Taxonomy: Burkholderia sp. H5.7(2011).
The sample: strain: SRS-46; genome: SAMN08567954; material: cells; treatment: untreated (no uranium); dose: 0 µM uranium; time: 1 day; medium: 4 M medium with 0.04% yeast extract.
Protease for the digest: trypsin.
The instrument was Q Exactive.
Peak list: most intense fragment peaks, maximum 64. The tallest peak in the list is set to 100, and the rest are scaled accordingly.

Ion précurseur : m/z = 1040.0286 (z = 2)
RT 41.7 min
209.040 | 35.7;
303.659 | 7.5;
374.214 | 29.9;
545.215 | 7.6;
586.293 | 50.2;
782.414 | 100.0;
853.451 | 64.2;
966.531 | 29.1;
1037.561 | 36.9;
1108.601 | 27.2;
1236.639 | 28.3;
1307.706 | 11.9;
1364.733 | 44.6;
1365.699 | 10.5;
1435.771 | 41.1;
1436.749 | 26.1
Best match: NSIDDVAGAQAALAPAPVGDAR, 90%
Mods: none
Formula: C87H143N27O32
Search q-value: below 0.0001
Observed mass: 2078.043 Da
Residues the ladder does not order: N1-D5, A9-Q10, P15-R22
Fragment assignments:
b5: 545.215
y8: 782.414
y9: 853.451
y10: 966.531
y11: 1037.561
y12: 1108.601
y14: 1307.706
y15: 1364.733
y16: 1435.771